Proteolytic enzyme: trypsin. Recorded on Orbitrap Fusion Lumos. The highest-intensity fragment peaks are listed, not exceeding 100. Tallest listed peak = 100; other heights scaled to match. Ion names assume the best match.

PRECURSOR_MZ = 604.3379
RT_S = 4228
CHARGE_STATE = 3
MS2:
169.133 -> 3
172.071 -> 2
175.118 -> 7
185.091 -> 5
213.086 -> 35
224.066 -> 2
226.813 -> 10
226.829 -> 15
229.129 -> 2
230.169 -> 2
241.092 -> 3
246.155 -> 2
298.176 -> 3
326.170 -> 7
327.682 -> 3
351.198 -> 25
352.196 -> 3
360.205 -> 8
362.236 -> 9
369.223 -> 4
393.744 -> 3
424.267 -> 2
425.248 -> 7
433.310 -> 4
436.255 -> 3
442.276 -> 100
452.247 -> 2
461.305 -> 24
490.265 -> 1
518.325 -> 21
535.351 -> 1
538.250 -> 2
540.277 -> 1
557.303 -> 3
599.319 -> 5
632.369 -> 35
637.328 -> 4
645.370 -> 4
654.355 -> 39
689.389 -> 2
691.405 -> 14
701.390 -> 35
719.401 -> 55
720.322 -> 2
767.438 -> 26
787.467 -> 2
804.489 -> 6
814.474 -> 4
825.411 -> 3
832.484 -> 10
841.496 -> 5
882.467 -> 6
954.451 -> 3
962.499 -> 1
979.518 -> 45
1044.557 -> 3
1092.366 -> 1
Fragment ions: 172.071: int. GN; 175.118: y1; 185.091: int. PD-CO; 213.086: int. PD; 229.129: y2-NH3; 246.155: y2; 298.176: int. SIP; 326.170: int. IPD; 327.682: y6++; 362.236: b1; 424.267: y4-H2O; 425.248: y4-NH3; 433.310: a2; 442.276: y4; 461.305: b2; 490.265: y9++; 518.325: b3; 538.250: int. PDIPD; 540.277: y5-NH3; 557.303: y5; 632.369: b4; 637.328: y6-NH3; 654.355: y6; 691.405: a5; 701.390: b5-H2O; 719.401: b5; 767.438: y7; 804.489: a6; 814.474: b6-H2O; 832.484: b6; 882.467: y8; 962.499: y9-NH3; 979.518: y9; 1044.557: b8
Peptide candidates: {"(+304.21)-GVGNSIPDIPDPVAR": "99%"}
Mods: a TMTpro tag on the N-terminus | Calculated mass: 1809.9910 Da | Precursor mass error: +0.5 ppm | Bond coverage: 13 of 14 | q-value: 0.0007 | Precursor neutral mass: 1809.992 Da